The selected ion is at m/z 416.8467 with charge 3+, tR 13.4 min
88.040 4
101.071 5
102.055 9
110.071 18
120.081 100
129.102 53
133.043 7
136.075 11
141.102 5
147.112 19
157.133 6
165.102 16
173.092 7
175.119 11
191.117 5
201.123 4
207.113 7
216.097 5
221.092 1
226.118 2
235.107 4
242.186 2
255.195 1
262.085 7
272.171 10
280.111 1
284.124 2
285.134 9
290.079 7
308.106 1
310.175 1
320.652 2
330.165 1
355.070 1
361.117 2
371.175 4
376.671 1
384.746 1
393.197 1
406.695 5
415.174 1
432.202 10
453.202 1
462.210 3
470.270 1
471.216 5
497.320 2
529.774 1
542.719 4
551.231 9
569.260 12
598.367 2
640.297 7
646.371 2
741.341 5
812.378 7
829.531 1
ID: FC[+57.0215]EATAHC[+57.0215]PR
Certainty: almost certain, 99%
Runners-up: nothing close
Mods: carbamidomethylation on C2 and carbamidomethylation on C8 | Theoretical neutral mass: 1247.5176 Da | Precursor mass error: +0.6 ppm | Bond coverage: 9 of 9 | Protein match: Mucin-5B (MUC5B, F2FB42) | Position in protein: 6030-6039 | Observed mass: 1247.518 Da
Fragment ions:
88.040 4 ?
101.071 5 ?
102.055 9 immonium E
110.071 18 immonium H
120.081 100 immonium F
129.102 53 ?
133.043 7 immonium C(cam)
136.075 11 ?
141.102 5 ?
147.112 19 ?
157.133 6 ?
165.102 16 ?
173.092 7 internal-AT
175.119 11 y1
191.117 5 ?
201.123 4 ?
207.113 7 ?
216.097 5 ?
221.092 1 ?
226.118 2 ?
235.107 4 ?
242.186 2 ?
255.195 1 ?
262.085 7 internal-C[+57.0215]E-CO
272.171 10 y2
280.111 1 a2
284.124 2 ?
285.134 9 y4 2+
290.079 7 internal-C[+57.0215]E
308.106 1 b2
310.175 1 ?
320.652 2 y5 2+
330.165 1 ?
355.070 1 ?
361.117 2 internal-C[+57.0215]EA
371.175 4 y6 2+
376.671 1 ?
384.746 1 ?
393.197 1 ?
406.695 5 y7 2+
415.174 1 y3-NH3
432.202 10 y3
453.202 1 ?
462.210 3 y8-H2O 2+
470.270 1 ?
471.216 5 y8 2+
497.320 2 ?
529.774 1 ?
542.719 4 y9-NH3 2+
551.231 9 y9 2+
569.260 12 y4
598.367 2 ?
640.297 7 y5
646.371 2 ?
741.341 5 y6
812.378 7 y7
829.531 1 ?

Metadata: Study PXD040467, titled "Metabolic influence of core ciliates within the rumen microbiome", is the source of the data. Sample species: Bos taurus. Sample conditions: material: rumen fluid; extract: SDS lysate, in-gel tryptic digest. Digestion protease: trypsin. Recorded on Q Exactive HF.